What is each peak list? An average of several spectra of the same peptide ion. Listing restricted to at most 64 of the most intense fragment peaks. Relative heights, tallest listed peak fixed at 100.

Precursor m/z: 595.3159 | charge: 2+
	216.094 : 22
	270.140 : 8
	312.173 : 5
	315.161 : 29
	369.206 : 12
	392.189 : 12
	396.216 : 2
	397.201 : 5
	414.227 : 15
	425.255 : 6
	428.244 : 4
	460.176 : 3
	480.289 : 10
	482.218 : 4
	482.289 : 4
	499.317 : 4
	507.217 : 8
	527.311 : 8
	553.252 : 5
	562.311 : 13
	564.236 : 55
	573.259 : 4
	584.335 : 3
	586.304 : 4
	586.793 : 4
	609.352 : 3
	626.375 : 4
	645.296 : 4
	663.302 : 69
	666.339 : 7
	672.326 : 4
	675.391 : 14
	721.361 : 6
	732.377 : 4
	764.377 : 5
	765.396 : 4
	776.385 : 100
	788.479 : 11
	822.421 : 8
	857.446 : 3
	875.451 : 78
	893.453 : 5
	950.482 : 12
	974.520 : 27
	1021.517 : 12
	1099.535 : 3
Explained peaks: 216.094 (b2), 315.161 (b3), 392.189 (y4), 396.216 (b4-H2O), 397.201 (b4-NH3), 414.227 (b4), 499.317 (a5), 507.217 (y5), 527.311 (b5), 564.236 (y6), 586.304 (precursor-H2O²⁺), 586.793 (precursor-NH3²⁺), 609.352 (b6-NH3), 626.375 (b6), 645.296 (y7-H2O), 663.302 (y7), 776.385 (y8), 857.446 (y9-H2O), 875.451 (y9), 974.520 (y10)
Candidate peptides: {"TNVVLVGDGMGK": "near certain"}
Chemical formula: C50H88N14O17S
Theoretical neutral mass: 1188.6173 Da
Cleavages seen: 7 of 11

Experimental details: Sample species: Zea mays. Fragmentation technique: CID.